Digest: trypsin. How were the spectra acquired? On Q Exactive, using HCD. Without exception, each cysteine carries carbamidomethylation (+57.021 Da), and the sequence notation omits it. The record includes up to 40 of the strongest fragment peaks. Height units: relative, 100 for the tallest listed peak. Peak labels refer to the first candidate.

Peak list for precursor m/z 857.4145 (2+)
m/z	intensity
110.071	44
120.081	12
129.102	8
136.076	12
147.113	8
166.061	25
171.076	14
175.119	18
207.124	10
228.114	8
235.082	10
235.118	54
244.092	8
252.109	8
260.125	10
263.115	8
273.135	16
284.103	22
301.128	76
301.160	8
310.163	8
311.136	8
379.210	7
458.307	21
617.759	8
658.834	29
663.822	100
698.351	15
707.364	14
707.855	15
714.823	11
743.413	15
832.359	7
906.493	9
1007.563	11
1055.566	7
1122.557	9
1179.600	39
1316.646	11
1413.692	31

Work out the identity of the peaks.
- y1, 175.119
- y4, 458.307
- y8, 906.493
- y9, 1007.563
- y10, 1122.557
- y11, 1179.600
- y12, 1316.646
- y12²⁺, 658.834
- y13, 1413.692
- y13²⁺, 707.364
- b2, 301.128
- y13-H2O²⁺, 698.351
- a2, 273.135
- int. HP-CO, 207.124
- int. HP, 235.118
- H immonium, 110.071
- Y immonium, 136.076

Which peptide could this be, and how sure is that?
YHPHGDTAVYDAIVR
Confidence: 0.99

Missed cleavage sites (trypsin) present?
Zero missed sites.

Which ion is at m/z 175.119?
mz=175.119; ion=y1; description=the last residue (R), charge 1+

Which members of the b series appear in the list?
b2.